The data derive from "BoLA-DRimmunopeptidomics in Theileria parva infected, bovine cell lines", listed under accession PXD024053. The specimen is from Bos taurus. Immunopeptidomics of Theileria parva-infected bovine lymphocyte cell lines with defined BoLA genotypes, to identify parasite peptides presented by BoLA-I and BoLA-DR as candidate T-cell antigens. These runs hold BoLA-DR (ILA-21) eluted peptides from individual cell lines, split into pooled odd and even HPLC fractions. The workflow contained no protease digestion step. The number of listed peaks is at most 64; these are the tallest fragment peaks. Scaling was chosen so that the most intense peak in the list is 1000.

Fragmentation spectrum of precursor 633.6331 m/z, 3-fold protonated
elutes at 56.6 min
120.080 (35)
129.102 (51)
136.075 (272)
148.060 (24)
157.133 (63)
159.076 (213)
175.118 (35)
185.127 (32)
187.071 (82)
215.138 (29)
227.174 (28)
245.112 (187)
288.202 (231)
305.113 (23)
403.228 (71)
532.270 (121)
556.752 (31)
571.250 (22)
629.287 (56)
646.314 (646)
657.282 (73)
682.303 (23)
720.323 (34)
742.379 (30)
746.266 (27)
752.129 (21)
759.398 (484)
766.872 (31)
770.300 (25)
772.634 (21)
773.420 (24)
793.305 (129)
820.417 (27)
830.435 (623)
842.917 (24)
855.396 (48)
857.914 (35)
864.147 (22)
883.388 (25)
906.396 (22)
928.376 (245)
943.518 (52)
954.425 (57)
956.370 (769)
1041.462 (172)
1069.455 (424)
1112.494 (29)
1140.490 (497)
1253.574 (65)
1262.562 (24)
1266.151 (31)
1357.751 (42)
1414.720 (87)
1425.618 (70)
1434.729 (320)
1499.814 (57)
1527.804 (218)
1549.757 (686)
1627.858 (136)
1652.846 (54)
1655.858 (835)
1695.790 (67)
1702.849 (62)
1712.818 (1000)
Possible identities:
* DAYDGRDYIALNEDLR (50%)
* DAYDGRDYLALNEDLR (50%)
These differ only by I and L, which have the same mass.
Measured neutral mass: 1897.877 Da
Fragment assignments, assuming the first:
ion	m/z
y1	175.118
y2	288.202
y3	403.228
y4	532.270
y5	646.314
y6	759.398
y7	830.435
y8	943.518
y12	1434.729
y13	1549.757
y14	1712.818
b2	187.071
b7	793.305
b8	956.370
b9	1069.455
b10	1140.490
b11	1253.574
y5-NH3	629.287
y13-NH3^2	766.872
y14-NH3	1695.790
a2	159.076
a8	928.376
a9	1041.462
a10	1112.494
int. IA-CO	157.133
int. IA	185.127
immonium Y	136.075